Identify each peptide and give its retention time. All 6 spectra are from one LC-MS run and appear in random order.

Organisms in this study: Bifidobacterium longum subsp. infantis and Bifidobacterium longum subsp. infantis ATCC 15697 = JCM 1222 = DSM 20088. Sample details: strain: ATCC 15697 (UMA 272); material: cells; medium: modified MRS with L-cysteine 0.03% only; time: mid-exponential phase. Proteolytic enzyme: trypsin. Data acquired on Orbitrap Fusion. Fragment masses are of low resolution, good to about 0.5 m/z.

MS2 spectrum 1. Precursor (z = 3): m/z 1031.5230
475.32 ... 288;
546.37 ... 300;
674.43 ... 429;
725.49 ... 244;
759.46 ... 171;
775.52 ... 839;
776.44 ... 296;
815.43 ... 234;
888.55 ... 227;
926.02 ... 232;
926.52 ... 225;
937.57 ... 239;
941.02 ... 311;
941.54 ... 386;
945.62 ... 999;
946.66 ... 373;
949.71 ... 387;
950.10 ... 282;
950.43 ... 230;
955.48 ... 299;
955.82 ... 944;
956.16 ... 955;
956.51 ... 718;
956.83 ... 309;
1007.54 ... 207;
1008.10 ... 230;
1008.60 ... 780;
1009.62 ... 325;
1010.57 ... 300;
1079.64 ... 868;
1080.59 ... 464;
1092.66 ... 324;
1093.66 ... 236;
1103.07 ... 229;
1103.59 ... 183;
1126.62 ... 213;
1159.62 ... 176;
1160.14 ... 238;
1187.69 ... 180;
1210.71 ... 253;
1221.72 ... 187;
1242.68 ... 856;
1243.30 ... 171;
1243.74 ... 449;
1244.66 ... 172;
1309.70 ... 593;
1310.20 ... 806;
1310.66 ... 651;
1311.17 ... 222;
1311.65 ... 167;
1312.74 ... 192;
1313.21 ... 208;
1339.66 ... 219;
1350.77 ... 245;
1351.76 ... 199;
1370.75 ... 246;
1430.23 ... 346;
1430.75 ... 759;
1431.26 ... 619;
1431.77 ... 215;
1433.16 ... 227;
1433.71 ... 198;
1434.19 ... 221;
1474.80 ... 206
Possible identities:
1) VALNPLEEAAAYQQMIEEFGLTQAQLSK | 99%
Interpreted peaks: 475.32 (y4); 546.37 (y5); 674.43 (y6); 775.52 (y7); 776.44 (y7 iso1); 815.43 (b15++); 888.55 (y8); 926.02 (y16++); 937.57 (b9); 945.62 (y9); 946.66 (y9 iso1); 1007.54 (y17++); 1008.60 (b10); 1009.62 (b10 iso1); 1079.64 (b11); 1080.59 (b11 iso1); 1092.66 (y10); 1093.66 (y10 iso1); 1103.07 (b20++); 1159.62 (b21++); 1221.72 (y11); 1242.68 (b12); 1243.30 (y22++); 1309.70 (b24++); 1350.77 (y12); 1351.76 (y12 iso1); 1370.75 (b13); 1430.23 (b26++)
Retention time: 45.8 min

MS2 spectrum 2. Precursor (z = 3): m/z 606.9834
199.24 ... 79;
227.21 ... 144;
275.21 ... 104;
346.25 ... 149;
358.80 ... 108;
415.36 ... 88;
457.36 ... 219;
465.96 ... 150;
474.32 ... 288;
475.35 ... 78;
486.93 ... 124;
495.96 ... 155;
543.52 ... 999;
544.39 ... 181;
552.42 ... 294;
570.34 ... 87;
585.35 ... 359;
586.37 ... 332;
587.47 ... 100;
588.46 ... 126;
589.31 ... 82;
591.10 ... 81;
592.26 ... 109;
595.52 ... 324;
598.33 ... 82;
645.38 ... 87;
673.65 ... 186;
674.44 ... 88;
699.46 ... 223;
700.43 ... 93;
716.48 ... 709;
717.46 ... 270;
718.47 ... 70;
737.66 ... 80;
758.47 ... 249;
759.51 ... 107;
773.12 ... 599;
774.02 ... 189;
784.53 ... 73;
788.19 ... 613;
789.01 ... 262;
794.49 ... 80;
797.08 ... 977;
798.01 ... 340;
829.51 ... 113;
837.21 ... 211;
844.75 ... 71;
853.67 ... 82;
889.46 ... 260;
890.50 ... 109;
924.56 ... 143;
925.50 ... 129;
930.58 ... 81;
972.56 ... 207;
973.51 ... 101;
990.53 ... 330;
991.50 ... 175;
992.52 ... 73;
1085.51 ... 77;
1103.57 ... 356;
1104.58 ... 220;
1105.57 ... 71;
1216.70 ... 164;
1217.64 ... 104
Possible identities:
1) ILDMGDIMTLIEQAQK | 99%
Interpreted peaks: 199.24 (a2); 227.21 (b2); 275.21 (y2); 346.25 (y3); 358.80 (y6++); 415.36 (y7++); 465.96 (y8++); 474.32 (y4); 475.35 (y4 iso1); 486.93 (b9-H2O++); 495.96 (b9++); 543.52 (b10-H2O++); 552.42 (b10++); 585.35 (y5-H2O); 645.38 (b6 or y11++); 699.46 (y6-NH3); 700.43 (y6-NH3 iso1); 716.48 (y6); 717.46 (y6 iso1); 737.66 (b13++); 758.47 (b7); 759.51 (b7 iso1); 773.12 (b14++); 797.08 (y14++); 829.51 (y7); 837.21 (b15++); 853.67 (y15++); 889.46 (b8); 890.50 (b8 iso1); 930.58 (y8); 990.53 (b9); 991.50 (b9 iso1); 1085.51 (b10-H2O); 1103.57 (b10); 1104.58 (b10 iso1); 1216.70 (b11); 1217.64 (b11 iso1)
Retention time: 45.6 min

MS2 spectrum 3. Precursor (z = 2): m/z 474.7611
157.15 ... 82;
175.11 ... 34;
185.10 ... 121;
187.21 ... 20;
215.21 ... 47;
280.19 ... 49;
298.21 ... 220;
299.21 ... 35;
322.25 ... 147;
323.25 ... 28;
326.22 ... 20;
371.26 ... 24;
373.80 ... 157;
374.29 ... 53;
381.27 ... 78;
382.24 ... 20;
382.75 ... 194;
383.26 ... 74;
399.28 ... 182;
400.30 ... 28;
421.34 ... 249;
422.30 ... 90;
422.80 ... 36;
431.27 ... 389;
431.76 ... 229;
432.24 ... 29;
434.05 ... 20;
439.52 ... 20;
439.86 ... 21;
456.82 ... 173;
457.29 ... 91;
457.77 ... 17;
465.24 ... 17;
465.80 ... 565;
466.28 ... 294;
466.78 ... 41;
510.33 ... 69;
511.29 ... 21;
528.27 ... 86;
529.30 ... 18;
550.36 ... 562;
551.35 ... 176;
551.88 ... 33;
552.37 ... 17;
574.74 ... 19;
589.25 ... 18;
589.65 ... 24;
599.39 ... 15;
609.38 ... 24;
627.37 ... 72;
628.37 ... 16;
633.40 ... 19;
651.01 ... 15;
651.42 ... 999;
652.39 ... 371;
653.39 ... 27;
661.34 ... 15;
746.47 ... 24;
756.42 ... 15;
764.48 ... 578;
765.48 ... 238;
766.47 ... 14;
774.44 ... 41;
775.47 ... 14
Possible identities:
1) SPLTEVFR | 99%
Interpreted peaks: 157.15 (a2 or y1-H2O); 175.11 (y1); 185.10 (b2); 280.19 (b3-H2O); 298.21 (b3); 322.25 (y2); 326.22 (y5++); 371.26 (a4); 373.80 (y6-H2O++); 381.27 (b4-H2O); 382.24 (b4-H2O iso1); 382.75 (y6++); 399.28 (b4); 400.30 (b4 iso1); 421.34 (y3); 422.30 (y3 iso1); 431.27 (y7++); 465.80 (p-H2O++); 510.33 (b5-H2O); 511.29 (b5-H2O iso1); 528.27 (b5); 529.30 (b5 iso1); 550.36 (y4); 551.35 (y4 iso1); 609.38 (b6-H2O); 627.37 (b6); 628.37 (b6 iso1); 651.42 (y5); 652.39 (y5 iso1); 764.48 (y6); 765.48 (y6 iso1); 774.44 (b7); 775.47 (b7 iso1)
Retention time: 28.5 min

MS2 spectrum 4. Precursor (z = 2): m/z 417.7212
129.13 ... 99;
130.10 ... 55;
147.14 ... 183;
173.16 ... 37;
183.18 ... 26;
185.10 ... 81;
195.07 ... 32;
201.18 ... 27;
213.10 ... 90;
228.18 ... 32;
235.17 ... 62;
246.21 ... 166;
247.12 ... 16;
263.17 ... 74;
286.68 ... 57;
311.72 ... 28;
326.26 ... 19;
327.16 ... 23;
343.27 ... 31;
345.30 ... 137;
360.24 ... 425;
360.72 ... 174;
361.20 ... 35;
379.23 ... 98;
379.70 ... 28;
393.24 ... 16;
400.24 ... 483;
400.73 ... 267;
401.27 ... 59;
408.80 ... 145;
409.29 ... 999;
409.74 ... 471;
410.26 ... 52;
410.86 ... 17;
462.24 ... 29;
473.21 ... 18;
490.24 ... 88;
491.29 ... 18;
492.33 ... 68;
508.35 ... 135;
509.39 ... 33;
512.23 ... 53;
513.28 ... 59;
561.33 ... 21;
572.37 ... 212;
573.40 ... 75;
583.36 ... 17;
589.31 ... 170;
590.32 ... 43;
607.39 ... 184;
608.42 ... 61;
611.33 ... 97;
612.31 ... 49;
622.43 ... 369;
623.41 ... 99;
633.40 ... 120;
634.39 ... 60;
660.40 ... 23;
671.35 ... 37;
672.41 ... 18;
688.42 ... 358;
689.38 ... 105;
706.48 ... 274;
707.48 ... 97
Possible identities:
1) DPNYVVK | 99%
Interpreted peaks: 129.13 (y1-H2O); 147.14 (y1); 185.10 (a2); 195.07 (b2-H2O); 213.10 (b2); 228.18 (y2-H2O); 246.21 (y2); 311.72 (y5++); 327.16 (b3); 345.30 (y3); 360.24 (y6++); 408.80 (p-H2O++); 462.24 (a4); 473.21 (b4-NH3); 490.24 (b4); 508.35 (y4); 509.39 (y4 iso1); 561.33 (a5); 572.37 (b5-NH3); 573.40 (b5-NH3 iso1); 589.31 (b5); 590.32 (b5 iso1); 622.43 (y5); 623.41 (y5 iso1); 660.40 (a6); 671.35 (b6-NH3); 672.41 (b6-NH3 iso1); 688.42 (b6); 689.38 (b6 iso1)
Retention time: 18.0 min

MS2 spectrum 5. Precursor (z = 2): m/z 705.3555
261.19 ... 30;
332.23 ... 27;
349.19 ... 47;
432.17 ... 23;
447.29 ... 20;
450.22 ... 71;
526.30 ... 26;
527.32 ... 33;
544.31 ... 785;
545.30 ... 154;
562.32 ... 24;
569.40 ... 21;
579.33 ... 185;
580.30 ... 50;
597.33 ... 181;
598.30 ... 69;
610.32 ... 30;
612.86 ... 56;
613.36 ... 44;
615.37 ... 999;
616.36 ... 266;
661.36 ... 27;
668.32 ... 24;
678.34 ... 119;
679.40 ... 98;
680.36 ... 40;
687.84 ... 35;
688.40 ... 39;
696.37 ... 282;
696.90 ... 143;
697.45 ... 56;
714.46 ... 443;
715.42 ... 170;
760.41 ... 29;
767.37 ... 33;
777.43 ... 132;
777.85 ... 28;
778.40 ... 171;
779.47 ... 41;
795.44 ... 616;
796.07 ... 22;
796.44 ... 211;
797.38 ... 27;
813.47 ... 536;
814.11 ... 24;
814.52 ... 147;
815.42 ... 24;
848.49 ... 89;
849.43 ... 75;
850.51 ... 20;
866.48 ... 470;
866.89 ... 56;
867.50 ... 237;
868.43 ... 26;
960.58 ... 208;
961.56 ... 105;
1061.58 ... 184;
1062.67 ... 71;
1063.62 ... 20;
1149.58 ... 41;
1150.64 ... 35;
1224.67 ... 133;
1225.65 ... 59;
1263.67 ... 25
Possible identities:
1) GQYTFVVAPDANK | 99%
Interpreted peaks: 261.19 (y2); 349.19 (b3); 432.17 (b4-H2O); 447.29 (y4); 450.22 (b4); 526.30 (y5-H2O); 527.32 (y5-NH3); 544.31 (y5); 545.30 (y5 iso1); 569.40 (a5); 579.33 (b5-H2O); 597.33 (b5); 612.86 (y11++); 615.37 (y6); 616.36 (y6 iso1); 678.34 (b6-H2O); 714.46 (y7); 715.42 (y7 iso1); 777.43 (b7-H2O); 778.40 (b7-NH3); 779.47 (b7-NH3 iso1); 795.44 (b7); 813.47 (y8); 848.49 (b8-H2O); 866.48 (b8); 960.58 (y9); 961.56 (y9 iso1); 1061.58 (y10); 1062.67 (y10 iso1); 1149.58 (b11); 1150.64 (b11 iso1); 1224.67 (y11); 1225.65 (y11 iso1); 1263.67 (b12)
Retention time: 26.6 min

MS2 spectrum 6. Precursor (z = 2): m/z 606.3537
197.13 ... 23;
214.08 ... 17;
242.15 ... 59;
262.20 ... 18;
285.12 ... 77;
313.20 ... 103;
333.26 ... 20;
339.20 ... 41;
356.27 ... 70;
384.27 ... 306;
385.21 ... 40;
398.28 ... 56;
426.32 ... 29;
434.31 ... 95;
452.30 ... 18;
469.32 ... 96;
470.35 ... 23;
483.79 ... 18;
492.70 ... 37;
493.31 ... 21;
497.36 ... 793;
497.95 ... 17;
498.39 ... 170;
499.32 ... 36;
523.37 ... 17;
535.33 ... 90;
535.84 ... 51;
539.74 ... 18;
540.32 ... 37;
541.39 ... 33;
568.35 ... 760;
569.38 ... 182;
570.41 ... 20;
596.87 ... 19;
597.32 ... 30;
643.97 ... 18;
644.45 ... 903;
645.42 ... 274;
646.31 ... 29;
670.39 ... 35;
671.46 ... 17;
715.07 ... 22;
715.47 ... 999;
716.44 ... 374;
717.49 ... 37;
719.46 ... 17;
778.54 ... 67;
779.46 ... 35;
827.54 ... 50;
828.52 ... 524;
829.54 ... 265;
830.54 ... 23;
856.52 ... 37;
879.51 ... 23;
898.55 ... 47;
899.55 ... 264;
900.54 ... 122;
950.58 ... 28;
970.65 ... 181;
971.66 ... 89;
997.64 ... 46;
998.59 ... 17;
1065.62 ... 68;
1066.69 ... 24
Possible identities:
1) AAVAALAPITADK | 99%
Interpreted peaks: 242.15 (b3); 262.20 (y2); 313.20 (b4); 333.26 (y3); 356.27 (a5); 384.27 (b5); 385.21 (b5 iso1); 434.31 (y4); 469.32 (a6); 497.36 (b6); 535.33 (y11++); 568.35 (b7); 569.38 (b7 iso1); 644.45 (y6); 645.42 (y6 iso1); 715.47 (y7); 716.44 (y7 iso1); 778.54 (b9); 779.46 (b9 iso1); 828.52 (y8); 829.54 (y8 iso1); 879.51 (b10); 899.55 (y9); 900.54 (y9 iso1); 950.58 (b11); 970.65 (y10); 971.66 (y10 iso1); 1065.62 (b12); 1066.69 (b12 iso1)
Retention time: 25.9 min